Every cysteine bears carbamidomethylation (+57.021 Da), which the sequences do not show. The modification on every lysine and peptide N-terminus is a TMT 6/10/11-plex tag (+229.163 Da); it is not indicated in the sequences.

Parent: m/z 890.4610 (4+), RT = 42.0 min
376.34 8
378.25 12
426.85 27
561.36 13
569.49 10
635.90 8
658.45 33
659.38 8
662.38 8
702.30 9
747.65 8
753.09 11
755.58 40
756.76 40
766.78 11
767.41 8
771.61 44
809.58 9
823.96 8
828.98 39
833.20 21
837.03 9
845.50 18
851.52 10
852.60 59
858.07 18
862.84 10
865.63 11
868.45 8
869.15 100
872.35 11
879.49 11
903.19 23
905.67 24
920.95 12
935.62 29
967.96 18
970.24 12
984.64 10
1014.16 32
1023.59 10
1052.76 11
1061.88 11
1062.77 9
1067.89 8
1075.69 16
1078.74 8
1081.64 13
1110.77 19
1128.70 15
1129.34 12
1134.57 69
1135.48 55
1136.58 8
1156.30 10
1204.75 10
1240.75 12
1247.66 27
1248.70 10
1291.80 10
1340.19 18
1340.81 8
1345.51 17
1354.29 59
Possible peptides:
1) SSSPAGETEGDREPQARPGEGTAPLPPPGQK - 99%
Modifications: only the fixed ones
Calculated mass: 3557.8116 Da
Organism: Homo sapiens
Measured neutral mass: 3557.815 Da
Stretches of unproven order: S3-E7, T8-E9, G10-D11, P14-Q15, A16-R17, P18-E20, G21-A23, P24-L25, G29-K31
Matched peaks: 426.85 = y6²⁺, 561.36 = y3, 658.45 = y4, 662.38 = b17³⁺, 755.58 = y5, 756.76 = b20³⁺, 771.61 = y20³⁺, 828.98 = y22³⁺, 845.50 = b7, 852.60 = y6, 879.49 = b15²⁺, 967.96 = b27³⁺ or y26³⁺, 1014.16 = y18²⁺, 1052.76 = y29³⁺, 1062.77 = y8, 1075.69 = b9 or y30-H2O³⁺, 1078.74 = y19²⁺, 1081.64 = y30³⁺, 1134.57 = b20²⁺, 1204.75 = b22-H2O²⁺, 1247.66 = b11, 1248.70 = b11 iso1, 1291.80 = y11, 1354.29 = b25²⁺

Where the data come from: Organism of origin: Homo sapiens. Conditions of this sample: run type: fraction series; strain: Jurkat; material: cells; health: T-cell acute lymphoblastic leukemia cell line; time: 4 hours; tmt channels: vehicle (DMSO) x3, ALV1 1 µM, ALV2 1 µM; fraction: 24. Proteolytic enzyme: trypsin. The measurements used Orbitrap Fusion Lumos as the mass spectrometer and CID for fragmentation. Fragments were measured at unit resolution, so match them within 0.5 m/z.